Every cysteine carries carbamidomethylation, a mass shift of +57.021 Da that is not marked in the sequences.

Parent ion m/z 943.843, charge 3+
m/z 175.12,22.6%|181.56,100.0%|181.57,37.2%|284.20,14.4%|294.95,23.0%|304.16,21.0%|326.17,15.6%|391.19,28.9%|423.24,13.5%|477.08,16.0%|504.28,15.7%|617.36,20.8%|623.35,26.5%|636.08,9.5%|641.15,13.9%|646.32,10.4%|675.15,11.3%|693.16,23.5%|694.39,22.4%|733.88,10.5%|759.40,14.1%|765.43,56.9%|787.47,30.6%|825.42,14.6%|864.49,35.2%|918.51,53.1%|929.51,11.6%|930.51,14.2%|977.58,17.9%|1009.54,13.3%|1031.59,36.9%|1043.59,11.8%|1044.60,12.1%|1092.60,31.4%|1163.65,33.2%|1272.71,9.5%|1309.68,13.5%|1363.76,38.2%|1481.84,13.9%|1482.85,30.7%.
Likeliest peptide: LK[Acetyl]NYTYLATENISLADLVAASIFTR (0.95)
Modified residues: acetylation on K2; Explained intensity: 37%; Bonds covered: 13 of 24; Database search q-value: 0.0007; Order not shown by the fragments: L1-K2, N3-Y6, L7-A8, T9-I12, S13-L14, S21-I22, F23-T24
Fragment annotation:
765.43	y7
1363.76	y13
864.49	y8
1163.65	y11
1092.60	y10
623.35	y5
175.12	y1
694.39	y6
977.58	y9
825.42	b6
284.20	b2
423.24	y3
1009.54	b8
733.88	b12^2+

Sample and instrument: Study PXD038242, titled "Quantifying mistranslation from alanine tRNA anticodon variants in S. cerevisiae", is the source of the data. The sample under study is from Saccharomyces cerevisiae. The protease here was trypsin. Spectra were recorded on Orbitrap Eclipse using HCD fragmentation.